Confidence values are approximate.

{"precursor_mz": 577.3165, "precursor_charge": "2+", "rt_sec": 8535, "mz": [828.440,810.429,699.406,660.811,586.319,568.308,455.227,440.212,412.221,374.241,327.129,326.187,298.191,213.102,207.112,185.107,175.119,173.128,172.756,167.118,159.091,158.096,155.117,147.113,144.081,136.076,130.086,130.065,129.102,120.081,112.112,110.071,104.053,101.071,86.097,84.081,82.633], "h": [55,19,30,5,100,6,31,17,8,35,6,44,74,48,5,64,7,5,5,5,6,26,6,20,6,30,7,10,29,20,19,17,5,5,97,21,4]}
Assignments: y6+ 586.32 | imm(L/I) 86.10 | a2+ 298.19 | y8+ 828.44 | b2+ 326.19 | y4+ 374.24 | b3+ 455.23 | y7+ 699.41 | y1-H2O+ 129.10 | imm(K-NH3) 84.08 | y1+ 147.11 | a1+ 112.11 | y8-H2O+ 810.43 | PDGGL internal 440.21 | y1-NH3+ 130.09 | b4+ 568.31 | imm(W) 159.09 | PDGG internal 327.13
Ranking: {"[+26.0157]-IWEIPDGGLK": 0.70}
Precursor neutral mass: 1152.618 Da

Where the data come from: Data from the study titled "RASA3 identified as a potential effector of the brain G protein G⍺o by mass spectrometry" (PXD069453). Sample origin: Mus musculus. Sample conditions: material: whole brain lysate immunoprecipitate; treatment: control IgG IP; extract: gel plug in-gel tryptic digest. Digestion protease: trypsin. Instrument for these spectra: Q Exactive Plus.